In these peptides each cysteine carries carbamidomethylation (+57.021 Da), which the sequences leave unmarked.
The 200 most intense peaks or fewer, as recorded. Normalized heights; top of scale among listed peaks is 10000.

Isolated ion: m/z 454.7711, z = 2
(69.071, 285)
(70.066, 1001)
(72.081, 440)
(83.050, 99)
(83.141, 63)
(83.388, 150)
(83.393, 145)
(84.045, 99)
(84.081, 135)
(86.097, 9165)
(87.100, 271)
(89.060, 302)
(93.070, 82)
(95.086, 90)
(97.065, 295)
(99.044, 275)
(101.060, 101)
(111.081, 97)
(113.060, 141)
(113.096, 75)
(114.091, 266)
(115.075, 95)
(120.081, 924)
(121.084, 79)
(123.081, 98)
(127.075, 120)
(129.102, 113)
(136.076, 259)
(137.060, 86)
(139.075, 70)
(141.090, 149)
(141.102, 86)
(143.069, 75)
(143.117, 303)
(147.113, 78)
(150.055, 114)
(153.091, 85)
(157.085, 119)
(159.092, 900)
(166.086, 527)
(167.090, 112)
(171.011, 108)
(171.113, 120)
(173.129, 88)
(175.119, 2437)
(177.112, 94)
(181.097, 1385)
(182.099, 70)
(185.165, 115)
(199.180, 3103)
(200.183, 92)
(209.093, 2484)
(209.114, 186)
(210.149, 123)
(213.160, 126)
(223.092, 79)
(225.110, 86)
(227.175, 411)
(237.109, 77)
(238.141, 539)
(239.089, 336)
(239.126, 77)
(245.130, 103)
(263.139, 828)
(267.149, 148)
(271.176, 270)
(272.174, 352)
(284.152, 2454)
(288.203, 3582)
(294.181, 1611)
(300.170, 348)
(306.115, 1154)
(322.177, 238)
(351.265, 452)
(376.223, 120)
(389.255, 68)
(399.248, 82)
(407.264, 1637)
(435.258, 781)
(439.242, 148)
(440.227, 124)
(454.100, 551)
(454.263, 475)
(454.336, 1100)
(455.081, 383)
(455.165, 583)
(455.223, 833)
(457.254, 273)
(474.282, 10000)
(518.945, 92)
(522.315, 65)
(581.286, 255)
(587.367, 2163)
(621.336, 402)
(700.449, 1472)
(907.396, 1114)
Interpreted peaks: immonium P 70.066, a1 84.045, immonium L/I 86.097, immonium L/I isotope 87.100, immonium W 159.092, y1 175.119, a2 181.097, a2 isotope 182.099, int LI-CO 199.180, int LI-CO isotope 200.183, b2 209.093, int LI 227.175, y2-NH3 271.176, int IW-CO 272.174, y2 288.203, y4^2+ 294.181, int IW 300.170, b3 322.177, y6^2+ 399.248, a4 407.264, b4 435.258, y3-NH3 457.254, y3 474.282, y4 587.367, b5 621.336, y5 700.449
Rank 1: [Gln->pyro-Glu]-QPLIWLR (near certain)
Modified residues: cyclisation to pyroglutamate on the N-terminus
Elemental formula: C45H69N11O9
Theoretical neutral mass: 907.5280 Da
Explained intensity: 69%
Precursor neutral mass: 907.528 Da

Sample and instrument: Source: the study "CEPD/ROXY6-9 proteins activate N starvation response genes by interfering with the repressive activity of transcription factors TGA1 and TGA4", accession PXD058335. Sample species: Arabidopsis thaliana. Experimental condition: strain: Col-0; material: root; treatment: biotin 150 µM, 1 h; extract: streptavidin pull-down of biotinylated proteins. The proteins were cleaved with trypsin. Which instrument? Q Exactive HF. Multiply charged fragments may be listed at their singly charged m/z, since the data were charge-deconvoluted.